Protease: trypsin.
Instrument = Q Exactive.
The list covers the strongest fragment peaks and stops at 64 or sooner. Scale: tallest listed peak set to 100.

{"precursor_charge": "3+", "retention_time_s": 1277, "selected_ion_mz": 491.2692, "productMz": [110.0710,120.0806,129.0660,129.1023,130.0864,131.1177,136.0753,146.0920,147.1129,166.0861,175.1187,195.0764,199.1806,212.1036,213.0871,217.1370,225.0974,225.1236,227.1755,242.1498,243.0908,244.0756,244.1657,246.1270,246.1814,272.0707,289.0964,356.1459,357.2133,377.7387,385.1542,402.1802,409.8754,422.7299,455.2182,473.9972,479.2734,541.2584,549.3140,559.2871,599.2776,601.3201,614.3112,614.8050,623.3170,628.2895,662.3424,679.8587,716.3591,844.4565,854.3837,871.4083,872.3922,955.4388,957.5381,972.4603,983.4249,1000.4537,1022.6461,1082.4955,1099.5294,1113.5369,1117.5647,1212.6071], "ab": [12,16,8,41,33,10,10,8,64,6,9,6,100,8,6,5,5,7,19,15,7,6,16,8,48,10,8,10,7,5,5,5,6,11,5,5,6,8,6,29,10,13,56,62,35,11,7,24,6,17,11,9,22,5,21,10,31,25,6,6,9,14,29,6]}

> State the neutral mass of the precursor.
Neutral mass: 1470.786 Da; formula: (m/z − 1.00728) × 3.

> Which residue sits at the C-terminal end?
Lysine [K].

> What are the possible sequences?
LLQC[Carbamidomethyl]LSRPEEVK
Certainty: 0.99

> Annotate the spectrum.
147.1129: y1 | 246.1814: y2 | 601.3201: y5 | 844.4565: y7 | 422.7299: y7(2+) | 957.5381: y8 | 479.2734: y8(2+) | 1117.5647: y9 | 559.2871: y9(2+) | 623.3170: y10(2+) | 679.8587: y11(2+) | 227.1755: b2 | 129.1023: y1-18 | 130.0864: y1-17 | 357.2133: y3-18 | 614.3112: y10-18(2+) | 614.8050: y10-17(2+) | 199.1806: a2 | 242.1498: int. LQ | 289.0964: int. QC[Carbamidomethyl] | 356.1459: int. PEE | 402.1802: int. LQC[Carbamidomethyl]

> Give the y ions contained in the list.
y1, y2, y5, y7, y8, y9, y10 and y11.